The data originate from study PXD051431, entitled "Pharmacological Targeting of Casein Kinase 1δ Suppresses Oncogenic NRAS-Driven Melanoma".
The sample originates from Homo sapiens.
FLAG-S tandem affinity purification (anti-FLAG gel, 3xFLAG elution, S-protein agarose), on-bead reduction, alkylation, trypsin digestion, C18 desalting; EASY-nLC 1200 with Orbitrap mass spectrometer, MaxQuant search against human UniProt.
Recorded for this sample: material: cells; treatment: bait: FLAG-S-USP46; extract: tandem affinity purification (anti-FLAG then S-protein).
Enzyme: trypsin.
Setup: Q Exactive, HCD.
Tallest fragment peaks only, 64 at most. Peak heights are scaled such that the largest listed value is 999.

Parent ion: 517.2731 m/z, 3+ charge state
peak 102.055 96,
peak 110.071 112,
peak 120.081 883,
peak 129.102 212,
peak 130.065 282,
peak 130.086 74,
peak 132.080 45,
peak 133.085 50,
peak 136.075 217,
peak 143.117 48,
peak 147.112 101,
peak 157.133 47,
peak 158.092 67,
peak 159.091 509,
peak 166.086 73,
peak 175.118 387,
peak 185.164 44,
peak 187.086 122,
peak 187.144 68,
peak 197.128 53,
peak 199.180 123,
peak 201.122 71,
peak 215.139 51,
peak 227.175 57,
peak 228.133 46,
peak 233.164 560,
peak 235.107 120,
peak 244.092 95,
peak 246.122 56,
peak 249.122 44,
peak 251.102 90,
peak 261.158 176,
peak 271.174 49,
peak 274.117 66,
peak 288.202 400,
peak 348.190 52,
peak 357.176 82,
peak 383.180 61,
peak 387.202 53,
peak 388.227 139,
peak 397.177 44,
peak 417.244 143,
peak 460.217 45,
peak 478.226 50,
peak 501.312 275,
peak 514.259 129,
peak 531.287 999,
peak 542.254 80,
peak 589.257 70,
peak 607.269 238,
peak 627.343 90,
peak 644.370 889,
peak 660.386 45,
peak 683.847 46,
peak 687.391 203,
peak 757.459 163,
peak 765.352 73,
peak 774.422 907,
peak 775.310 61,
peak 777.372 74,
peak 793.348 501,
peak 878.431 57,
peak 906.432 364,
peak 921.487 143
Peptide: KGYEEWLLNEIR
Confidence: 99%
Other candidates: nothing close
Chemical formula: C71H108N18O21
Monoisotopic mass: 1548.7936 Da
Matched intensity: 52%
Bond coverage: 8 of 11
Precursor neutral mass: 1548.797 Da
Stretches of unproven order: K1-E4
Peak labels:
imm(E)	102.06
imm(Y)	136.08
y1-NH3	158.09
imm(W)	159.09
y1	175.12
internal LL-CO	199.18
internal LL	227.18
internal LN	228.13
internal NE	244.09
y2-NH3	271.17
y2	288.20
internal LNE	357.18
b6++	397.18
y3	417.24
b4-H2O	460.22
b4	478.23
y4-NH3	514.26
y4	531.29
b5-H2O	589.26
b5	607.27
y5-NH3	627.34
y5	644.37
y6	757.46
a6	765.35
b6	793.35
a7	878.43
b7	906.43